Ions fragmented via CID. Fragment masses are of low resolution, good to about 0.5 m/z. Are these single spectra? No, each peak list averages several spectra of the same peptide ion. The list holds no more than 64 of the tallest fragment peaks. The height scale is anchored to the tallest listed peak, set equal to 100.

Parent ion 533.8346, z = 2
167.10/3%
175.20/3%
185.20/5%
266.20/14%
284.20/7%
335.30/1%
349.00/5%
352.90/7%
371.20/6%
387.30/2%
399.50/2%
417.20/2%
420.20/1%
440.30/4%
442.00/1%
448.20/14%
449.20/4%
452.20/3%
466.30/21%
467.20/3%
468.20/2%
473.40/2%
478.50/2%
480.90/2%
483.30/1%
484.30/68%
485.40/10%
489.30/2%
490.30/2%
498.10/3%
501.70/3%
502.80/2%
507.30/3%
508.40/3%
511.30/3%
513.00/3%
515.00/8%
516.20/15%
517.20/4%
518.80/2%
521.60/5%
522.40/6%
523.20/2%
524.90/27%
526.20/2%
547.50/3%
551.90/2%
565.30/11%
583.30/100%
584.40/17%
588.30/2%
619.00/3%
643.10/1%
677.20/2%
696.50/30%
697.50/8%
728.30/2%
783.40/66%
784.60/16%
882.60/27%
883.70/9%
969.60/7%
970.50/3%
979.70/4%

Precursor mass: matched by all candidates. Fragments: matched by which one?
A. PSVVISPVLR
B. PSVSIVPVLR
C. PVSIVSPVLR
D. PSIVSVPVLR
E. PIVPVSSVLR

PSVSIVPVLR, choice B. b and y ions matched in the spectrum: 11 for A, 13 for B, 9 for C, 10 for D and 4 for E.

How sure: 99%
Annotation: 175.20 [y1] | 387.30 [y3] | 583.30 [y5] | 696.50 [y6] | 783.40 [y7] | 882.60 [y8] | 969.60 [y9] | 185.20 [b2] | 284.20 [b3] | 371.20 [b4] | 167.10 [b2-H2O] | 266.20 [b3-H2O] | 565.30 [b6-H2O] | 466.30 [b5-H2O or y4-H2O] | 484.30 [y4 or b5] | 524.90 [parent-H2O++] | 584.40 [y5 13C] | 697.50 [y6 13C] | 784.60 [y7 13C] | 883.70 [y8 13C] | 970.50 [y9 13C]